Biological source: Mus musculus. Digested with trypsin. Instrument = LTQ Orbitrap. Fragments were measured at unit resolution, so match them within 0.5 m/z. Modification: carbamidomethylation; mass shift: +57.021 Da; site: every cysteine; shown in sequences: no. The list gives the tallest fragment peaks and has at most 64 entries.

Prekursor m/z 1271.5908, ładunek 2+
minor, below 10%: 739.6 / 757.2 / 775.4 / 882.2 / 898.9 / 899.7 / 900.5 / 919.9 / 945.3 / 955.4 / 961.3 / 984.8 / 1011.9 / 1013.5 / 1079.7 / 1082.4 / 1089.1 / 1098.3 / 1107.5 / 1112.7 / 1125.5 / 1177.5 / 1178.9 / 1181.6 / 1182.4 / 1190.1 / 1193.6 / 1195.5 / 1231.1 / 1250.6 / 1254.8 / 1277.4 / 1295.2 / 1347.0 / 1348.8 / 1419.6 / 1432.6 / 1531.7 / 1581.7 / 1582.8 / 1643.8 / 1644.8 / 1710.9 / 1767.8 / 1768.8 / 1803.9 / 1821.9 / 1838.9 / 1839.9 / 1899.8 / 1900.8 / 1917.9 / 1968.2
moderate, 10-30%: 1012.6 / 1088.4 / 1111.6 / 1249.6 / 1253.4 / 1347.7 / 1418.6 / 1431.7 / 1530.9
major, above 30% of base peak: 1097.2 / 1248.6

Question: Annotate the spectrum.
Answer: 739.6 is y6, 775.4 is b6, 1012.6 is y8, 1013.5 is y8 M+1, 1088.4 is y19-H2O++ or y19-NH3++, 1097.2 is y19++, 1107.5 is b9-NH3, 1111.6 is y9, 1112.7 is y9 M+1, 1177.5 is b10-H2O, 1190.1 is y20++, 1195.5 is b10, 1248.6 is y10, 1249.6 is y10 M+1, 1347.7 is y11, 1348.8 is y11 M+1, 1418.6 is y12, 1419.6 is y12 M+1, 1431.7 is b12, 1432.6 is b12 M+1, 1581.7 is y13, 1582.8 is y13 M+1, 1643.8 is b14, 1644.8 is b14 M+1, 1710.9 is y14, 1767.8 is y15, 1768.8 is y15 M+1, 1803.9 is b15, 1838.9 is y16, 1839.9 is y16 M+1, 1899.8 is b16-H2O, 1917.9 is b16

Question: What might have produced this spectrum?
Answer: YWPQEAGEYAVHVLCNSEDIR(+6.02)
Match confidence: 99%

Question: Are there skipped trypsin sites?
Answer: There are none.

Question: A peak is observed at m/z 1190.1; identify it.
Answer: m/z 1190.1 is labelled y20++, which refers to the last 20 residues (WPQEAGEYAVHVLCNSEDIR), charge 2+.

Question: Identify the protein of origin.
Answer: Filamin-A (Flna, Q8BTM8), residues 635 to 655.